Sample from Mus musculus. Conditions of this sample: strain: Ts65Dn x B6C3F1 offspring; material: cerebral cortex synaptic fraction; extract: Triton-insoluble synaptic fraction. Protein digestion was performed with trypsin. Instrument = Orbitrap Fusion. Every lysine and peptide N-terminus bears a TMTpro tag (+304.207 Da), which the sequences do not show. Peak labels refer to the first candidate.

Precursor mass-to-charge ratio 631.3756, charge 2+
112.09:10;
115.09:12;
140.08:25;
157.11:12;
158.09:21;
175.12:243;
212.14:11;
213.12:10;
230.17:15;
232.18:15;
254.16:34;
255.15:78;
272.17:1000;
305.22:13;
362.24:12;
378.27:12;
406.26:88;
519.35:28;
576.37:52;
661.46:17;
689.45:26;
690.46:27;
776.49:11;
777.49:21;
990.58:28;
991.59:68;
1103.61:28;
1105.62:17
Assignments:
175.12 → y1 +R
272.17 → y2 +P
406.26 → b1 +T
519.35 → b2 +I
576.37 → b3 +G
689.45 → b4 +I
776.49 → b5 +S
990.58 → b7 +VD
157.11 → y1-H2O
158.09 → y1-NH3
254.16 → y2-H2O
255.15 → y2-NH3
378.27 → a1
661.46 → a4
112.09 → immonium R-NH3
305.22 → tag ion
Matches:
1. TIGISVDPR - 0.99
Molecular formula: C49[13C]7H97N13[15N]2O17
Intensity explained: 87%
Bond coverage: 7 of 8
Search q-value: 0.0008
Protein match: Large ribosomal subunit protein eL13 (Rpl13, P47963)
Position in protein: 93-101
Species: Mus musculus